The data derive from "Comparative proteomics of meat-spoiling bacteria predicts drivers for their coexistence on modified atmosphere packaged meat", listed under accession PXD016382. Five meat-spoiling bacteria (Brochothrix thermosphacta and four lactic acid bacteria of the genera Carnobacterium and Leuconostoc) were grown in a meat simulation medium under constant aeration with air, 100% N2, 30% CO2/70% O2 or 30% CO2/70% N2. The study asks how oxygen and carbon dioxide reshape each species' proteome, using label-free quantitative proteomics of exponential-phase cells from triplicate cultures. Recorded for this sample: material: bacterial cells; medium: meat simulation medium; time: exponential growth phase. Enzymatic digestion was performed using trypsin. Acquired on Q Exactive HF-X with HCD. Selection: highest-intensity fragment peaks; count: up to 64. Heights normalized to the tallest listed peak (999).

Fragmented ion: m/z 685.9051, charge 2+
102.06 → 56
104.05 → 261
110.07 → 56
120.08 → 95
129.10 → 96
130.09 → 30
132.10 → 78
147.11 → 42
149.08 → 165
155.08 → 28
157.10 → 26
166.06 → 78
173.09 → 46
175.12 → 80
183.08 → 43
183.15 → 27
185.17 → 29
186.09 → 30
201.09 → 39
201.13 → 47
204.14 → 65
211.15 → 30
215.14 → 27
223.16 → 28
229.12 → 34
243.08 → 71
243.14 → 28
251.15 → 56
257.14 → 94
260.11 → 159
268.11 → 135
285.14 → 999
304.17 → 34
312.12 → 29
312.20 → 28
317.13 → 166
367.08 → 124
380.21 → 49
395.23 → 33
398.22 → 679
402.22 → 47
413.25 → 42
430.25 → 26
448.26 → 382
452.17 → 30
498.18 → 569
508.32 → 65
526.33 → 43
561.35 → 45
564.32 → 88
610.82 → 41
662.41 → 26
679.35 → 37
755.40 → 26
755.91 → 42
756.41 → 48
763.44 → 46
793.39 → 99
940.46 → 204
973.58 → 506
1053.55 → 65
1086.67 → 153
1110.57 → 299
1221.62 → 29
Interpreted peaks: y1 +K = 147.11, y2 +G = 204.14, y4 +PF = 448.26, y5 +L = 561.35, y7 +TT = 763.44, y9 +PI = 973.58, y10 +L = 1086.67, b2 +FH = 285.14, b3 +L = 398.22, y1-H2O = 129.10, y1-NH3 = 130.09, y4-H2O = 430.25, b3-H2O = 380.21, a2 = 257.14, internal LP-CO = 183.15, internal LP = 211.15, internal IT = 215.14, internal HL-CO = 223.16, internal HL = 251.15, internal PIT = 312.20, internal PITT = 413.25, internal PITTL = 526.33, imm H = 110.07, imm F = 120.08
Peptide: FHLPITTLPFGK
Estimated probability: 99%
Runners-up: none close
PTMs: none
Elemental formula: C68H103N15O15
Bonds covered: 7 of 11
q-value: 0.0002
From protein: Alpha-keto-acid decarboxylase (CKN69_04060, A0A7Z8D0E1)
Position in protein: 232-243
Probable second peptide in the scan: MQGLFNDFIER, 2+, precursor 685.34. Ions: y1 = 175.12, b2 = 260.11, y2 = 304.17, b3 = 317.13, y4 = 564.32, y5 = 679.35, y6 = 793.39, y7 = 940.46, y8 = 1053.55, y9 = 1110.57